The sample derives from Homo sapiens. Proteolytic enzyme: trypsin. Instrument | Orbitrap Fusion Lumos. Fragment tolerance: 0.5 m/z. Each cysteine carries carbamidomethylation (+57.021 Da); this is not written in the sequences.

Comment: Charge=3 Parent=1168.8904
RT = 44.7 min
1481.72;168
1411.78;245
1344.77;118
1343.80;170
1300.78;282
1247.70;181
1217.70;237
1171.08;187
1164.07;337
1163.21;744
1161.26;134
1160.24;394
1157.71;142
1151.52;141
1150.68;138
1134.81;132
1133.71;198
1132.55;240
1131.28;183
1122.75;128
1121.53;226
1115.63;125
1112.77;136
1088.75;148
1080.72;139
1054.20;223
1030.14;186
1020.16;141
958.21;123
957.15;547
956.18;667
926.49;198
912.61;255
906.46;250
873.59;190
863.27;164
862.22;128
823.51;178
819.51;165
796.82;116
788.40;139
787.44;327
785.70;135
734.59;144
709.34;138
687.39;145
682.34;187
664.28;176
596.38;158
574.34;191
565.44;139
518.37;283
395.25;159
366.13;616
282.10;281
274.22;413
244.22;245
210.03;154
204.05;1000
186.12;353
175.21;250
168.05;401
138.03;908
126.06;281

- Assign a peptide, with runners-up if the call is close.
  - SGHLTSVHSPEEHSFINSFGHENTWIGLNDR	0.90

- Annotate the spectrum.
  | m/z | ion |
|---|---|
| 175.21 | y1 |
| 282.10 | b3 |
| 395.25 | b4 |
| 565.44 | b6-H2O |
| 574.34 | y5 |
| 682.34 | b7 |
| 687.39 | y6 |
| 819.51 | b8 |
| 823.51 | y14(2+) |
| 873.59 | y7 or b16(2+) |
| 906.46 | b9 |
| 1054.20 | y18(2+) |
| 1088.75 | y9 |
| 1132.55 | b11 |
| 1133.71 | b11 M+1 |
| 1163.21 | p-H2O(3+) |
| 1217.70 | y10 |
| 1343.80 | y23(2+) |
| 1411.78 | y12 |

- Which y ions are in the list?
  y1, y5, y6, y9, y10, y12, y14, y18 and y23.

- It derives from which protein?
  Neurocan core protein (NCAN, O14594), residues 1120 to 1150.

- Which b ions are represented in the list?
  b3, b4, b7, b8, b9 and b11.